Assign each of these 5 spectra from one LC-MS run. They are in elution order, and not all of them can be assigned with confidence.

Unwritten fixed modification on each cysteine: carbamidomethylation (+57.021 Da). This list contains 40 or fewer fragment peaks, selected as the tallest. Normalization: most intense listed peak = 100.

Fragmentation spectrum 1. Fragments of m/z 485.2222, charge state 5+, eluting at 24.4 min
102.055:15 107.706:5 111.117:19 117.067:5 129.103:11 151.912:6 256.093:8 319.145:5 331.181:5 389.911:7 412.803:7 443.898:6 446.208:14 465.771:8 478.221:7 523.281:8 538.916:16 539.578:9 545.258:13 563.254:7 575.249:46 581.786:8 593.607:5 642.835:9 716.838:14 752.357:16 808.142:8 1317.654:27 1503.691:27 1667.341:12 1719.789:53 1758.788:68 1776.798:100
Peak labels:
mz,ion
1317.654,y12
716.838,y13²⁺ +D
478.221,y13³⁺
1503.691,y14 +A
752.357,y14²⁺
1719.789,y16 +SE
1776.798,y17 +G
331.181,b3 +KMA
446.208,b4 +D
575.249,b5 +E
581.786,y11-H2O²⁺
1758.788,y17-H2O
102.055,imm E
Candidates, best first:
1. KMADEAGSEADHEGTHSTKRGHA (confidence 90%)
Backbone bonds with an ion: 8 of 22
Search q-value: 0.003
Taxon: Homo sapiens
Neutral mass: 2421.075 Da
Residues whose order the peaks leave open: K1-A3, S8-E9, H12-A23

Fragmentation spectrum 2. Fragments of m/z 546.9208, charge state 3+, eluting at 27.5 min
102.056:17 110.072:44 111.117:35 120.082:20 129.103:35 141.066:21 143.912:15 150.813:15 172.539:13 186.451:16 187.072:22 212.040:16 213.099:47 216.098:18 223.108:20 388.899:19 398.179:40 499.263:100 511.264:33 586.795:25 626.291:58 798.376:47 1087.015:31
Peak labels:
mz,ion
213.099,y2 +HG
398.179,y4 +GQ
511.264,y5 +L
626.291,y6 +D
499.263,b4
798.376,b7 +PSD
216.098,SQ internal
110.072,imm H
Candidates, best first:
1. DRNLPSDSQDLGQHG (confidence 90%)
Backbone bonds with an ion: 6 of 14
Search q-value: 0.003
Taxon: Homo sapiens
Neutral mass: 1637.741 Da
Residues whose order the peaks leave open: D1-L4, P5-D7, S8-Q9, G12-Q13, H14-G15

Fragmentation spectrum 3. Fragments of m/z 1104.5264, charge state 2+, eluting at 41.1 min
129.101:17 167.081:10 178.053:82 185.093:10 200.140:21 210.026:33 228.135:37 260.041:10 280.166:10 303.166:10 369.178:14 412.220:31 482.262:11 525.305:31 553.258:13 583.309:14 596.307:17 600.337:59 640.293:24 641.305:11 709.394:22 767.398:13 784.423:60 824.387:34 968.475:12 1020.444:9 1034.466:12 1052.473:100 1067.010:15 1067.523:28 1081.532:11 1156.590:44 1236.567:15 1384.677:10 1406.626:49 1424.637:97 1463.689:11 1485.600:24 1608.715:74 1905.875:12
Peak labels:
mz,ion
303.166,y3 +NLG
600.337,y6 +PSL
784.423,y8 +PS
1156.590,y12
1384.677,y14 +PM
369.178,b3 +(-17.03)-QEK
553.258,b5 +PS
640.293,b6 +S
824.387,b8 +PS
1052.473,b10 +PM
1236.567,b12 +PS
1424.637,b14 +ST
1608.715,b16 +PS
1905.875,b19 +PSL
1067.010,b21²⁺ +NL
583.309,y6-NH3
767.398,y8-NH3
1034.466,b10-H2O
1406.626,b14-H2O
167.081,PS-H2O internal
185.093,PS internal
200.140,LN-CO internal
228.135,LN internal
412.220,PSLN internal
482.262,PSPSL internal
525.305,PSLNL internal
596.307,PSPSLN internal
Candidates, best first:
1. (-17.03)-QEKPSSPSPMPSSTPSPSLNLG (confidence 90%)
Backbone bonds with an ion: 10 of 21
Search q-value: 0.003
Taxon: Homo sapiens
Neutral mass: 2207.038 Da
Residues whose order the peaks leave open: Q1-K3, P4-S5, P7-S8, P9-M10, P11-S12, S13-T14, P15-S16, P17-L19, N20-L21

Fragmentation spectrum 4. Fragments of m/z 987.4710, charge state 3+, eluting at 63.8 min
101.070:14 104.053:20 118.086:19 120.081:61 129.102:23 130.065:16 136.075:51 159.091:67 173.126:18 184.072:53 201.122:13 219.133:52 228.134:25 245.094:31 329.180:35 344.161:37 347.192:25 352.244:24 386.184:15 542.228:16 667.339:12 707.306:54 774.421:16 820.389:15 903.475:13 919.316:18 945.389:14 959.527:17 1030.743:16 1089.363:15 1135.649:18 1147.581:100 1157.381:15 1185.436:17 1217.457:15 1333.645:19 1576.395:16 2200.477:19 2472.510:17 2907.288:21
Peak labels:
mz,ion
118.086,y1 +V
219.133,y2 +T
347.192,y3 +Q
245.094,b2 +(+42.01)-AM
344.161,b3 +V
707.306,b6 +SEF
820.389,b7 +L
1147.581,b10 +KQA
1333.645,b11 +W
667.339,b11²⁺
201.122,y2-H2O
329.180,y3-H2O
542.228,b5-H2O
228.134,VQ internal
386.184,QAW internal
101.070,imm Q
104.053,imm M
120.081,imm F
136.075,imm Y
159.091,imm W
Candidates, best first:
1. (+42.01)-AMVSEFLKQAWFIENEEQEYVQTV (confidence 90%)
Backbone bonds with an ion: 9 of 23
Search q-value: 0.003
Taxon: Homo sapiens
Neutral mass: 2959.391 Da
Residues whose order the peaks leave open: A1-M2, S4-F6, K8-A10, F12-V21

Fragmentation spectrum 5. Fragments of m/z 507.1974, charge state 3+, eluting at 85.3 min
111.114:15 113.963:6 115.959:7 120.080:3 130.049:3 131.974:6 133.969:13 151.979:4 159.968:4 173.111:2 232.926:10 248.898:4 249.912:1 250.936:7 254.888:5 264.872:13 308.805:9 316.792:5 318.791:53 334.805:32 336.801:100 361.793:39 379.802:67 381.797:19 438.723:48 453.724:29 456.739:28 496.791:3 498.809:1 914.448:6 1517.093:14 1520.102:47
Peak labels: no ion series assigned
Candidates, best first: no confident match
Neutral mass: 1518.570 Da

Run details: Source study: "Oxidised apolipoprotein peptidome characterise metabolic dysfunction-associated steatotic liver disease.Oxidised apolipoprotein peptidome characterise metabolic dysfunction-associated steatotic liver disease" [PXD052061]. The origin of the sample is Homo sapiens. Protease digestion: not performed. Instrument | Q Exactive.